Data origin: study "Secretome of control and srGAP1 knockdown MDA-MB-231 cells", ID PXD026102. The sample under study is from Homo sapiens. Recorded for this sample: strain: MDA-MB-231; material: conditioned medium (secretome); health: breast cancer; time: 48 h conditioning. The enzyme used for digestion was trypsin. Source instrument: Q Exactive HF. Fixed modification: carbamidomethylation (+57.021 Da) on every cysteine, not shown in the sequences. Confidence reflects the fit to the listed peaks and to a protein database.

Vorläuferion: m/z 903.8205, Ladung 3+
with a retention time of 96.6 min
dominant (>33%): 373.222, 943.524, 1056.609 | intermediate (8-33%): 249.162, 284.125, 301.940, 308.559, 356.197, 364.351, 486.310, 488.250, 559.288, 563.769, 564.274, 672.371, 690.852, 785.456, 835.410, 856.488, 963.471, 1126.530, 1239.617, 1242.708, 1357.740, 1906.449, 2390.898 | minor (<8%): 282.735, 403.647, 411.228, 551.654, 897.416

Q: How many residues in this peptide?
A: The peptide has 25 residues.

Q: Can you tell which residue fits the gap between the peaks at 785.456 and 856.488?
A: Here the gap is 71.032, a match for alanine (A) with its residue mass of 71.037.

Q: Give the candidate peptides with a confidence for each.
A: NDIQHAGVQYILDSVISALLADPTR (confidence 0.99)

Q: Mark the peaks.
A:
284.13  ADP internal
356.20  y3-NH3
373.22  y3
488.25  y4
559.29  y5
563.77  b10^2
564.27  b10^2 isotope
672.37  y6
785.46  y7
835.41  b8
856.49  y8
943.52  y9
963.47  b9
1056.61  y10
1126.53  b10
1239.62  b11
1242.71  y12
1357.74  y13

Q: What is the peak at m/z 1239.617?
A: The identity of the m/z 1239.617 peak is b11: the first 11 residues (NDIQHAGVQYI), charge 1+.